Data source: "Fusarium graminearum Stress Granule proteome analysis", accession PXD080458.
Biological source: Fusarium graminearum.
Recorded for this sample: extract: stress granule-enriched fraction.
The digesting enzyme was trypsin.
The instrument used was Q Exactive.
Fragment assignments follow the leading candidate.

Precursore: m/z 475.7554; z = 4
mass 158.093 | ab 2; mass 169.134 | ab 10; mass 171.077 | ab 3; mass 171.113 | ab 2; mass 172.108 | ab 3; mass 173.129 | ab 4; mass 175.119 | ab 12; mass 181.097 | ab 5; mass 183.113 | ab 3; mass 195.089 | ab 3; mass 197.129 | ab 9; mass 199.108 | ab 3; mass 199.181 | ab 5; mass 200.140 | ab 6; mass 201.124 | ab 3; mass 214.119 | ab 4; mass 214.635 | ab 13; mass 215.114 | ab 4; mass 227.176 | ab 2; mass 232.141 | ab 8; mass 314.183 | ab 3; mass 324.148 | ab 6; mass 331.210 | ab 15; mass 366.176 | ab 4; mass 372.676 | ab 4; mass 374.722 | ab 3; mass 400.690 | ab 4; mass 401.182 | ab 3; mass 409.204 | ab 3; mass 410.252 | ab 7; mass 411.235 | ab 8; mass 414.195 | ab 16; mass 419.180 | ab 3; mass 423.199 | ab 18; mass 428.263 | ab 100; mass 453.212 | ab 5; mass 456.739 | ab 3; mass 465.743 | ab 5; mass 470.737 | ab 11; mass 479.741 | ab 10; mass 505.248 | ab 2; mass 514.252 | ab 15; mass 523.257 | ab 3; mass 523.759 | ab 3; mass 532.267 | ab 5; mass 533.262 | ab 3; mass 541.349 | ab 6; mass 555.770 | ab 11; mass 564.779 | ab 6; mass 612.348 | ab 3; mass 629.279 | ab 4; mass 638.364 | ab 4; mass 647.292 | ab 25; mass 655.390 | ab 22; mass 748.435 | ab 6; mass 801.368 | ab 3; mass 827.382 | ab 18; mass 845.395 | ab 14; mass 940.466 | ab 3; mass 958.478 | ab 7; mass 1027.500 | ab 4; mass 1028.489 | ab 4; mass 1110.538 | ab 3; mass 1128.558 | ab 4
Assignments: 175.119 [y1], 232.141 [y2], 331.210 [y3], 428.263 [y4], 214.635 [y4++], 541.349 [y5], 655.390 [y6], 195.089 [b2], 419.180 [b4], 532.267 [b5], 647.292 [b6], 324.148 [b6++], 372.676 [b7++], 845.395 [b8], 423.199 [b8++], 958.478 [b9], 479.741 [b9++], 523.257 [b10++], 158.093 [y1-NH3], 215.114 [y2-NH3], 314.183 [y3-NH3], 410.252 [y4-H2O], 411.235 [y4-NH3], 638.364 [y6-NH3], 514.252 [b5-H2O], 629.279 [b6-H2O], 827.382 [b8-H2O], 414.195 [b8-H2O++], 940.466 [b9-H2O], 470.737 [b9-H2O++], 1027.500 [b10-H2O], 564.779 [b11-H2O++], 169.134 [internal PV-CO], 171.113 [internal PT-CO], 173.129 [internal IS-CO], 181.097 [internal PT-H2O], 183.113 [internal IS-H2O], 197.129 [internal PV], 199.108 [internal PT], 201.124 [internal IS], 214.119 [internal VN], 366.176 [internal HLD], 453.212 [internal SHLD], 523.759 [b10++ isotope]
Possible identities:
1. GHSHLDPTISTVNIPVGR, 99%
PTMs: none
Bond coverage: 14 of 17
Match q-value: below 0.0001